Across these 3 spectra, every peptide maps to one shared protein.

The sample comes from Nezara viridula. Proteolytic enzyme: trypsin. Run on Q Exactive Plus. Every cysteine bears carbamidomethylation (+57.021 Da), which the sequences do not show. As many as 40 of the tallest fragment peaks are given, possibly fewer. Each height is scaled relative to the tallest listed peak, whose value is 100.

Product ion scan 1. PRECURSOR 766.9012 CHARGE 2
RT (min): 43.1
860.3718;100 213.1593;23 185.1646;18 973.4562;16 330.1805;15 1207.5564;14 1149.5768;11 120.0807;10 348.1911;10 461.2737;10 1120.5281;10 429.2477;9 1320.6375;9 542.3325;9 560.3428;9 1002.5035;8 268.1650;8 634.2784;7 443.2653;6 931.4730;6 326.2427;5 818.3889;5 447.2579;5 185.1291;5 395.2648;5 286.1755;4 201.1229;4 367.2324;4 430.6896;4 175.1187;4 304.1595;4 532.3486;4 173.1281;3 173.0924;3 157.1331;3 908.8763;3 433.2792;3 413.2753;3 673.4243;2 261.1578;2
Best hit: LVLSFIPEGSGEER
Probability: 0.99
Ions assigned: 860.37 = y8, 213.16 = b2, 185.16 = a2, 973.46 = y9, 330.18 = internal-LSF-H2O, 1207.56 = y11, 120.08 = imm. F, 348.19 = internal-LSF, 461.27 = internal-LSFI, 1120.53 = y10, 1320.64 = y12, 542.33 = b5-H2O, 560.34 = b5, 634.28 = y6, 326.24 = b3, 447.26 = internal-VLSF, 395.26 = b4-H2O, 201.12 = internal-LS, 430.69 = y8++, 175.12 = y1, 304.16 = y2, 532.35 = a5, 173.13 = internal-LS-CO, 413.28 = b4, 673.42 = b6, 261.16 = internal-FI

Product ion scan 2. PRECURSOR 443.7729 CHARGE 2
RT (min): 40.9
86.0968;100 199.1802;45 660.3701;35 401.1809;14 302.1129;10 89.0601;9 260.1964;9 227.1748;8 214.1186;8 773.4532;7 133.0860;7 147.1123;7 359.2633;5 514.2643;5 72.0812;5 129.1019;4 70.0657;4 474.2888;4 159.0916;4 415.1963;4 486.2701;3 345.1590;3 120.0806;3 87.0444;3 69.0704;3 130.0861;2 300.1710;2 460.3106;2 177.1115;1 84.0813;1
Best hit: IIWDVIK
Probability: 0.99
Ions assigned: 86.10 = imm. L/I, 199.18 = a2, 660.37 = y5, 401.18 = internal-WDV, 302.11 = internal-WD, 260.20 = y2, 227.17 = b2, 773.45 = y6, 147.11 = y1, 359.26 = y3, 514.26 = internal-IWDV, 72.08 = imm. V, 129.10 = y1-H2O, 474.29 = y4, 159.09 = imm. W, 415.20 = internal-IWD, 130.09 = y1-NH3, 300.17 = internal-IW, 84.08 = imm. K-NH3

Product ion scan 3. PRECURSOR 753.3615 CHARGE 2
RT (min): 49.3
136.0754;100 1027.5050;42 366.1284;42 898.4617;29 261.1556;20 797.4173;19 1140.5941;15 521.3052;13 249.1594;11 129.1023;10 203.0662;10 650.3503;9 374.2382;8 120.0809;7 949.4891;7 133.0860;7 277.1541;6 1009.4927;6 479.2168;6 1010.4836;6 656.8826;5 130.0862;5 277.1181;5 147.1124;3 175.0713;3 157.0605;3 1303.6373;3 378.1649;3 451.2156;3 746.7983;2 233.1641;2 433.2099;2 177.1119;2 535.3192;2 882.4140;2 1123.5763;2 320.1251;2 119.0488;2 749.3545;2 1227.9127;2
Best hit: SDYLETFEFLNK
Probability: 0.99
Ions assigned: 136.08 = imm. Y, 1027.51 = y8, 366.13 = b3, 898.46 = y7, 261.16 = y2, 797.42 = y6, 1140.59 = y9, 521.31 = y4, 249.16 = internal-YL-CO, 129.10 = y1-H2O, 203.07 = b2, 650.35 = y5, 374.24 = y3, 120.08 = imm. F, 277.15 = internal-YL, 1009.49 = y8-H2O, 479.22 = b4, 1010.48 = y8-NH3, 130.09 = y1-NH3, 277.12 = internal-FE, 147.11 = y1, 175.07 = a2, 1303.64 = y10, 378.16 = internal-ETF, 451.22 = a4, 1123.58 = y9-NH3

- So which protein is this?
  Isocitrate dehydrogenase [NADP] (NEZAVI_LOCUS13418, A0A9P0HN71).

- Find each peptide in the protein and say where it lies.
  IIWDVIK (65-71), LVLSFIPEGSGEER (196-209), SDYLETFEFLNK (433-444).

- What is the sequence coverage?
  They cover 33 of 455 residues (7%).